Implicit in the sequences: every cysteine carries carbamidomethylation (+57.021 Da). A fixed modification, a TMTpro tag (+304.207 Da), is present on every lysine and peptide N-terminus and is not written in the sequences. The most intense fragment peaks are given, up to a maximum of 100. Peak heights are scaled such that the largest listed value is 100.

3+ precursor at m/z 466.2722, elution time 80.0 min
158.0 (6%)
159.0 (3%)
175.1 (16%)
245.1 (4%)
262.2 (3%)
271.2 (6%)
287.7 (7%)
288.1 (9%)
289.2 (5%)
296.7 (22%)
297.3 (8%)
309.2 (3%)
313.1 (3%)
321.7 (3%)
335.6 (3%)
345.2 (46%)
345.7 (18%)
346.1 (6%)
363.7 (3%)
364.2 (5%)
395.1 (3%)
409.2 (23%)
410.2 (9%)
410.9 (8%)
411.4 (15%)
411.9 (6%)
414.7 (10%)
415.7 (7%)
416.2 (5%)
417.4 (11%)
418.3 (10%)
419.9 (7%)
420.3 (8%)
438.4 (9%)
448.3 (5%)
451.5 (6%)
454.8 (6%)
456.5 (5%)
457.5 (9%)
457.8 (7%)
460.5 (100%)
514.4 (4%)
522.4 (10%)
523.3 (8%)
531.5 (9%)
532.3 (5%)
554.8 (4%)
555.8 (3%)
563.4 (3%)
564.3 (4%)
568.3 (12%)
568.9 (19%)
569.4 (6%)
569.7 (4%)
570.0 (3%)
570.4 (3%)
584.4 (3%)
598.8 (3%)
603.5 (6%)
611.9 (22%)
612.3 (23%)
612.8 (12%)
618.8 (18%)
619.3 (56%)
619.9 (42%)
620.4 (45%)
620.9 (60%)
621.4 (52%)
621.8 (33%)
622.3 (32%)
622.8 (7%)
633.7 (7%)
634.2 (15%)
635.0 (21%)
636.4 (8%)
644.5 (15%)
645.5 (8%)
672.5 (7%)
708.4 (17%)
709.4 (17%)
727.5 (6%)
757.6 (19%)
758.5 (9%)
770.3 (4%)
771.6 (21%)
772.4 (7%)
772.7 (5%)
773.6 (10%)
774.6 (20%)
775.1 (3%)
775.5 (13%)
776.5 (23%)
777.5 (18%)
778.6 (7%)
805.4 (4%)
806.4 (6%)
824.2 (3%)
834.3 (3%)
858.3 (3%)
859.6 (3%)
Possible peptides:
1. LRDWLFSR - 99%
Mods: only the fixed ones; Elemental formula: C59[13C]7H102N16[15N]2O15; Explained intensity: 21%; Bonds covered: 5 of 7; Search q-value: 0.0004; Protein match: Leucine--tRNA ligase (leuS, A0A291Q861); Protein positions: 520-527; Taxon: Streptomyces formicae; Neutral mass: 1395.795 Da
Peaks accounted for: 175.1 is y1+ | 262.2 is y2+ | 345.2 is b3++ | 409.2 is y3+ | 410.2 is y3+ M+1 | 438.4 is b4++ | 460.5 is precursor-H2O+++ | 522.4 is y4+ | 568.3 is b6++ | 612.3 is b7++ | 708.4 is y5+

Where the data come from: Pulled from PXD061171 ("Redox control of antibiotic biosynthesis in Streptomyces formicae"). The sample originates from Streptomyces formicae. Recorded for this sample: material: whole-cell biomass; medium: SFM agar; time: 5 days growth. Proteolysis: trypsin. Spectra from Orbitrap Eclipse, fragmentation method CID. Fragments were measured at unit resolution, so match them within 0.5 m/z.